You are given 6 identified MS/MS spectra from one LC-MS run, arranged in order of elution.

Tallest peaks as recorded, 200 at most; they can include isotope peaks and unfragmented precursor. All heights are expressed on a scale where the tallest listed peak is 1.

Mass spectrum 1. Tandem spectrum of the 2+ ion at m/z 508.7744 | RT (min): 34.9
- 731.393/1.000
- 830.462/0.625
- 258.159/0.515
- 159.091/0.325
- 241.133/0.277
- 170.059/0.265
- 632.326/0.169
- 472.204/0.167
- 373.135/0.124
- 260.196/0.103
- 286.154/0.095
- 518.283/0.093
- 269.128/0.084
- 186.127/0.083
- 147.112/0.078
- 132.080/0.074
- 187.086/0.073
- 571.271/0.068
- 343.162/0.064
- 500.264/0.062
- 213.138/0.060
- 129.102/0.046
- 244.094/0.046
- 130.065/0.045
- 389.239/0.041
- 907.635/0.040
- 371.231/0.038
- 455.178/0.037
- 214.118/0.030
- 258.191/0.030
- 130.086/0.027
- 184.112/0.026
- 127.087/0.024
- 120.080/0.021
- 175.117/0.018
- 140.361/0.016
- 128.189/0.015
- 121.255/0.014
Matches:
1) WVVNEEIK: 99%
Assignments:
129.102 y1-H2O
130.086 y1-NH3
147.112 y1
159.091 imm. W
214.118 internal VN
244.094 internal NE
258.159 a2
260.196 y2
286.154 b2
343.162 internal VNE
371.231 y3-H2O
373.135 internal NEE
389.239 y3
472.204 internal VNEE
500.264 p-NH3++
518.283 y4
632.326 y5
731.393 y6
830.462 y7

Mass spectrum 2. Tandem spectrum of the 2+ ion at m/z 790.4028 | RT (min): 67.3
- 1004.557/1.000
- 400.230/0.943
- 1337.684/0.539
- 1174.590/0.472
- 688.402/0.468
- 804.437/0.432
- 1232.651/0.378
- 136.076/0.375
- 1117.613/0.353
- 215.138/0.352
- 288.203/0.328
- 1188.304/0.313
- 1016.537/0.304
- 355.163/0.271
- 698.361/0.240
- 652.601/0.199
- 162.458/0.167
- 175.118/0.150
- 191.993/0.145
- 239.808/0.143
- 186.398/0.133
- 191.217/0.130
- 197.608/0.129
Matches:
1) EIYGTDNVLATDIR: 90%
Assignments:
136.076 imm. Y
175.118 y1
215.138 a2
288.203 y2
688.402 y6
1016.537 y9
1174.590 y11
1337.684 y12

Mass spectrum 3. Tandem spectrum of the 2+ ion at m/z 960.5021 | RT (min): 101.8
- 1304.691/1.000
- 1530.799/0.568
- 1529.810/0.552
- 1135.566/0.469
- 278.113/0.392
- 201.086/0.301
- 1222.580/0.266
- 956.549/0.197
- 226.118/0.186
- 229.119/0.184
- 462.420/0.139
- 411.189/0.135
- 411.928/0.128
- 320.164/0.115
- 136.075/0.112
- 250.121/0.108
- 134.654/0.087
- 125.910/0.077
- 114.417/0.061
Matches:
1) YNIPQGYQAIQLLQDR: 90%
Assignments:
136.075 imm. Y
226.118 internal PQ
250.121 a2
278.113 b2
956.549 y8
1304.691 y11
1529.810 y13

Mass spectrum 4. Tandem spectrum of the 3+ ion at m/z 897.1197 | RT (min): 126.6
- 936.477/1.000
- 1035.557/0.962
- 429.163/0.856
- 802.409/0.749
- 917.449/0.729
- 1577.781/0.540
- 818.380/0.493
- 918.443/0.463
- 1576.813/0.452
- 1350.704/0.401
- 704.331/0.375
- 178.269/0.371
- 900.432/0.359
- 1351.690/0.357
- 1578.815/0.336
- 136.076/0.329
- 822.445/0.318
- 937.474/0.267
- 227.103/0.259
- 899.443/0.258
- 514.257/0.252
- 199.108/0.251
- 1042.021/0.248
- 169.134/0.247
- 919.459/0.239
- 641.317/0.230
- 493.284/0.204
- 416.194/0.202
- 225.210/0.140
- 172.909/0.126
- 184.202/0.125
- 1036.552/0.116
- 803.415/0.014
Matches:
1) TLM[+15.9949]NDLNVPVPESDIVNTVEQAFK: 90%
Assignments:
199.108 internal PE-CO
227.103 internal PE
429.163 internal PESD
493.284 y4
641.317 internal PESDIV
704.331 b6
818.380 b7
822.445 y7
899.443 b8-H2O
917.449 b8
919.459 y8-NH3
1035.557 y9
1036.552 y9 iso1
1350.704 y12
1576.813 y14

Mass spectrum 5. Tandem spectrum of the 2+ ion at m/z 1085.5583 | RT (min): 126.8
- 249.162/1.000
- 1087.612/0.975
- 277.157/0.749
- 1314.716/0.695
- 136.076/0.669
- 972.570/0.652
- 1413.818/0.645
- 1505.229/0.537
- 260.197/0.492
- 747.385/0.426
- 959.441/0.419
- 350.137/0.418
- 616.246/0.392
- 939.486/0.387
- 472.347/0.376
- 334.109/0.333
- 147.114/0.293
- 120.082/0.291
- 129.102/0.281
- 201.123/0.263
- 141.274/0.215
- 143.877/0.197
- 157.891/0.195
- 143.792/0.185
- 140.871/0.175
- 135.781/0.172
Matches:
1) YLMDSFVNIDGTDNLLVLK: 90%
Assignments:
120.082 imm. F
129.102 y1-H2O
136.076 imm. Y
147.114 y1
249.162 a2
260.197 y2
277.157 b2
334.109 internal MDS
350.137 internal DSF
472.347 y4
972.570 y9
1087.612 y10
1314.716 y12
1413.818 y13

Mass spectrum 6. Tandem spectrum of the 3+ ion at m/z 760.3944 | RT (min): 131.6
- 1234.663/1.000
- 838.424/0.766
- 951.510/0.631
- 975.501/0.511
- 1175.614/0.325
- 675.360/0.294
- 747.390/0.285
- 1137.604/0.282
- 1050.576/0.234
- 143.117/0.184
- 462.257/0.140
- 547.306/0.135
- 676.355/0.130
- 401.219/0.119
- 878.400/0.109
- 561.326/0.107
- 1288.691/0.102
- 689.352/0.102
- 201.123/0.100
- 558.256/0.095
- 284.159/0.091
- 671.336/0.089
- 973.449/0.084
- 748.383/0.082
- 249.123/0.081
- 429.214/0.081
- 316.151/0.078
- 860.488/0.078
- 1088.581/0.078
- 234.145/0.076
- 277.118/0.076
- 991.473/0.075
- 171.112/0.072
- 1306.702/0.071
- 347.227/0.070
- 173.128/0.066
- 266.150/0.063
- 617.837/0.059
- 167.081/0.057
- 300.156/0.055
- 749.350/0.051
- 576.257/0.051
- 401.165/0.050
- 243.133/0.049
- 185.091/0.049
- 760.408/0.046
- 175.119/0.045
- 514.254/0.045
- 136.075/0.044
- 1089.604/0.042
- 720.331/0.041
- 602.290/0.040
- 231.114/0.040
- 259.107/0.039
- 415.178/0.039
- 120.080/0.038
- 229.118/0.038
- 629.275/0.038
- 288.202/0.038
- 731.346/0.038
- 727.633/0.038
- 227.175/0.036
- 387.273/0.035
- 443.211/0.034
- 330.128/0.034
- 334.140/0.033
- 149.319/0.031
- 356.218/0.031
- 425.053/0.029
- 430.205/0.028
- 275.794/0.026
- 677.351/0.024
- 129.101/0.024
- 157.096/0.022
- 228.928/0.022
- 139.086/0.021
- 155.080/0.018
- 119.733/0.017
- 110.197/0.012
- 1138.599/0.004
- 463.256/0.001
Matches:
1) GLDSGTAFEILSIDIADVDISK: 99%
Assignments:
120.080 imm. F
129.101 y1-H2O
143.117 a2
171.112 b2
234.145 y2
300.156 internal DIA
316.151 internal LDS
330.128 internal DVD
347.227 y3
356.218 internal EIL
401.165 internal ADVD
443.211 internal DVDI
462.257 y4
463.256 y4 iso1
561.326 y5
602.290 b7
676.355 y6
731.346 b8-H2O
747.390 y7
749.350 b8
860.488 y8
878.400 b9
973.449 b10-H2O
975.501 y9
991.473 b10
1088.581 y10
1175.614 y11
1288.691 y12

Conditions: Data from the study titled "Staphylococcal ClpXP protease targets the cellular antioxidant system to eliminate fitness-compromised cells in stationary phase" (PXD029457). organism=Staphylococcus aureus. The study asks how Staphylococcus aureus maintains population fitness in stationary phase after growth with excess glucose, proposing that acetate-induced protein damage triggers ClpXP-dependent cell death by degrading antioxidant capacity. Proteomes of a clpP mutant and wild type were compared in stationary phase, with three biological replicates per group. Enzyme: trypsin. These spectra were measured on Orbitrap Fusion Lumos.